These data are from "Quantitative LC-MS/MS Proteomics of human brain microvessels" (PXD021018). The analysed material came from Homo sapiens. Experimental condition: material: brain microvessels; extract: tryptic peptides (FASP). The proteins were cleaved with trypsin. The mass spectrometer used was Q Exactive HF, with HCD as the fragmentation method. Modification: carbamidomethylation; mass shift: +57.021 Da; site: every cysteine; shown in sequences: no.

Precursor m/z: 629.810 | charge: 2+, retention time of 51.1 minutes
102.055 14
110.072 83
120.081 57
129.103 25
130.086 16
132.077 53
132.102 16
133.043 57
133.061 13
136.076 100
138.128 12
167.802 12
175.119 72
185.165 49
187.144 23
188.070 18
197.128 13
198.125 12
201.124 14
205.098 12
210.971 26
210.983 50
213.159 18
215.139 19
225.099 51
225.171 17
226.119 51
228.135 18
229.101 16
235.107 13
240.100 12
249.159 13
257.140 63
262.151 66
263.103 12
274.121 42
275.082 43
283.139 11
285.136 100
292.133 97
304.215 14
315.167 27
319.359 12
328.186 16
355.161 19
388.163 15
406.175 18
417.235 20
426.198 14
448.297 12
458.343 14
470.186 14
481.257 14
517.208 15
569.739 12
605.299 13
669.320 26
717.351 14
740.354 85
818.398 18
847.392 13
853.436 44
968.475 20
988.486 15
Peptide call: KADPQEAINCL (99%)
Mods: only the fixed ones | Calculated mass: 1257.6023 Da | Cleavages seen: 7 of 10 | Measured neutral mass: 1257.605 Da | Stretches of unproven order: K1-D3, Q5-E6
Peak identities: 102.055 -> imm(E), 132.102 -> y1, 133.043 -> imm(C(cam)), 274.121 -> y2-H2O, 292.133 -> y2, 315.167 -> b3, 388.163 -> y3-H2O, 406.175 -> y3, 669.320 -> b6, 740.354 -> b7, 847.392 -> y7, 853.436 -> b8